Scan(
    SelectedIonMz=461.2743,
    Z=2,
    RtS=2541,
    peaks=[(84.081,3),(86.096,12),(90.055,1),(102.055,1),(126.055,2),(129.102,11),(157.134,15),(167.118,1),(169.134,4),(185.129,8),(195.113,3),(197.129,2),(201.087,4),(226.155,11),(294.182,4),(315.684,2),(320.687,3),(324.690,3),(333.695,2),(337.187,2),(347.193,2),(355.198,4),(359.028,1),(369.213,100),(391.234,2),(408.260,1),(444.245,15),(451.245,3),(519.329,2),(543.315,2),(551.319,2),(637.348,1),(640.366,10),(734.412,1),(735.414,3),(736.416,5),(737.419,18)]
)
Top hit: ALPPVPKEA
Certainty: 99%
Runners-up: none in contention
PTMs: none; Elemental formula: C43H72N10O12; Error: +1.0 ppm; Explained intensity: 87%; From protein: Serine/threonine-protein kinase WNK2 (WNK2, Q9Y3S1); Species: Homo sapiens; Precursor neutral mass: 920.534 Da; Residues whose order the peaks leave open: A1-L2, K7-E8
Annotated peaks: y1 90.055, y3 347.193, y4 444.245, y5 543.315, y6 640.366, y6^2 320.687, y7 737.419, y7^2 369.213, b2 185.129, y2-H2O 201.087, b2-H2O 167.118, a2 157.134, internal PV-CO 169.134, internal PP 195.113, internal PV 197.129, internal PK 226.155, internal PPV 294.182, internal PKE-H2O 337.187, internal PKE 355.198, internal PPVP 391.234, internal PPVPK 519.329, internal PVPKE 551.319, Imm-K-NH3 84.081, Imm-L/I 86.096, Imm-E 102.055

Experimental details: The sample was prepared from Homo sapiens. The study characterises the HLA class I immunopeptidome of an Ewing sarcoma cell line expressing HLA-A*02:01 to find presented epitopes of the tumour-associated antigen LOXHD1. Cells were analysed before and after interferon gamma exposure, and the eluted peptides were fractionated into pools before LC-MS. Sample conditions: run type: fraction series; strain: SK-N-MC expressing HLA-A*02:01; material: cells; health: Ewing sarcoma; treatment: interferon gamma; dose: 100 IU/mL; time: 24 h; extract: HLA class I peptides (bb7.2 immunoprecipitation); fraction: 3. Protease treatment was omitted before the peptides were measured. Spectra were acquired by HCD fragmentation; the instrument was Orbitrap Fusion.